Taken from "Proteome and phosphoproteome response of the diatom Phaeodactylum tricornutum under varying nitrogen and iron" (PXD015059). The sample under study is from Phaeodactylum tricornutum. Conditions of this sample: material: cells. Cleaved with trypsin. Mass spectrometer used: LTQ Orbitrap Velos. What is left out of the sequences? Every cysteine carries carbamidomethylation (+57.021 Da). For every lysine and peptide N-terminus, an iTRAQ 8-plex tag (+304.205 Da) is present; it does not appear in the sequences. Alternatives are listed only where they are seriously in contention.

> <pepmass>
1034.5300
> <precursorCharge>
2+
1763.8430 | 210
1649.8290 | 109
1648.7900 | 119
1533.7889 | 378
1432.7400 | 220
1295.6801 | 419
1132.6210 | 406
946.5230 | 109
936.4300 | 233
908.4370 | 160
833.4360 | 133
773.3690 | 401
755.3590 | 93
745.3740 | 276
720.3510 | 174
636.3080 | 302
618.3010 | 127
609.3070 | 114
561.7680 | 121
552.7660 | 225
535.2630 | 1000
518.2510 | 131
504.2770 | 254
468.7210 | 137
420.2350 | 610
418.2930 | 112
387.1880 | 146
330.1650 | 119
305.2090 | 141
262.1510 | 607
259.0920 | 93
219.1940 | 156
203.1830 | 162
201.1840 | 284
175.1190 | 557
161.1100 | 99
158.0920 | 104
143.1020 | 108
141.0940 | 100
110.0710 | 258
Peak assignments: y1 175.1190; y2 262.1510; y4 504.2770; y6 720.3510; y7 833.4360; y8 946.5230; y10 1132.6210; y11 1295.6801; y12 1432.7400; y13 1533.7889; y14 1648.7900; b1 420.2350; b2 535.2630; b3 636.3080; b4 773.3690; b5 936.4300; b7++ 561.7680; y1-NH3 158.0920; b3-H2O 618.3010; b4-H2O 755.3590; b7-H2O++ 552.7660; b8-H2O++ 609.3070; a4 745.3740; a5 908.4370; ISE internal 330.1650; immonium H 110.0710
Best hit: DDTHYVSLISELESR, 99%
Precursor error: +1.3 ppm | Matched intensity: 79% | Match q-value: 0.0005 | Neutral mass: 2067.045 Da | Stretches of unproven order: V6-S7, S10-E11, L12-E13